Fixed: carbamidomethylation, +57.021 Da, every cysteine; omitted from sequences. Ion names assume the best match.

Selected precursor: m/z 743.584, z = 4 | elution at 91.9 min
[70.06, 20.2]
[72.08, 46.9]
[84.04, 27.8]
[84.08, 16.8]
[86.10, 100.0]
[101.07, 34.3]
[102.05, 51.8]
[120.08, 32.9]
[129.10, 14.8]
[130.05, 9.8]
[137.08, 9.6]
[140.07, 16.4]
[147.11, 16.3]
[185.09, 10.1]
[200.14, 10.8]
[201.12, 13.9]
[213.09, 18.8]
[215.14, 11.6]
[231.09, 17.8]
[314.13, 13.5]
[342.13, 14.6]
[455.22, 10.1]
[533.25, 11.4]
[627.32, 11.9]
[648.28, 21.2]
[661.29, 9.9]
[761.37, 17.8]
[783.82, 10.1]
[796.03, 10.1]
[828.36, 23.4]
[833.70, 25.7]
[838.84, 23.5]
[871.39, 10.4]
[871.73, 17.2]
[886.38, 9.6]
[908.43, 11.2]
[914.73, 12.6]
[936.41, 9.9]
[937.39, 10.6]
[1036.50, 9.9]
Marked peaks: y(1) +K at 147.11; y(4) +QEE at 533.25; y(5) +D at 648.28; y(6) +L at 761.37; y(7) +F at 908.43; y(8) +Q at 1036.50; y(13)^2 at 828.36; y(15)^2 +TD at 936.41; b(2) +ET at 231.09; b(2)-H2O at 213.09; b(3)-H2O at 342.13; a(1) at 102.05; internal VT at 201.12; imm. P at 70.06; imm. V at 72.08; imm. K-NH3 at 84.08; imm. L/I at 86.10; imm. Q at 101.07; imm. F at 120.08
Peptide: ETEIDAEVNVTDPDQLQQFLDQEEK + a calcium ion in place of two protons (+37.947 Da) (site open), probability 40%

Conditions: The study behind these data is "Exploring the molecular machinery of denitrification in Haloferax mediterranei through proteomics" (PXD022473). Species of origin: Haloferax mediterranei ATCC 33500. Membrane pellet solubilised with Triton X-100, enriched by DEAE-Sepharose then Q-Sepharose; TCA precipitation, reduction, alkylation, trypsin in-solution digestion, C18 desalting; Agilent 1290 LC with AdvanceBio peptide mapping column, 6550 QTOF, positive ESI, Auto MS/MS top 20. Sample details: strain: R-4 (ATCC 33500); material: membrane fraction (detergent micelles); genotype: wild type; treatment: anaerobic with 50 mM nitrate (denitrifying); time: 6 days anaerobic incubation; medium: 20% salt water with 0.5% yeast extract; extract: Triton X-100 solubilised membrane proteins; method: reversed-phase peptide LC, positive ESI QTOF, Auto MS/MS. Enzyme used for proteolysis: trypsin. Acquired with CID fragmentation.